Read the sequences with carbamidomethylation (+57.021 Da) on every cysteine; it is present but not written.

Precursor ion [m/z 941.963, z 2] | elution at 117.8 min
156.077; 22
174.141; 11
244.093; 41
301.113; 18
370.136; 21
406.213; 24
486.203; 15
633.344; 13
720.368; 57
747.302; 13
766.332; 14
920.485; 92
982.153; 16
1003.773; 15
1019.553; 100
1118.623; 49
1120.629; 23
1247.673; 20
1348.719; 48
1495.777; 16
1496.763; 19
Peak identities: 406.21 y4+; 633.34 y6+; 720.37 y7+; 920.49 y9+; 1019.55 y10+; 1118.62 y11+; 1247.67 y12+; 1348.72 y13+; 1495.78 y14+; 244.09 b2+; 301.11 b3+; 370.14 b4-H2O+; 747.30 b7-H2O+
Match: DQGSFTEVVSISNLGMAK (prob. 99%)
Chemical formula: C80H131N21O29S
Calculated monoisotopic mass: 1881.9142 Da
Share of listed intensity explained: 79%
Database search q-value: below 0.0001
Protein: Cation-independent mannose-6-phosphate receptor (IGF2R, P11717)
Location: 837-854
Precursor neutral mass: 1881.911 Da

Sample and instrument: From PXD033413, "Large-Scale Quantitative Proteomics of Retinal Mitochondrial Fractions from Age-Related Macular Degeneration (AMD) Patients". The sample material stems from Homo sapiens. Sample details: material: retinal pigment epithelium, organelle-enriched fraction; clinical group: no AMD (Minnesota Grading System stage 1). Proteolytic enzyme: trypsin. Instrument used: Orbitrap Fusion Lumos.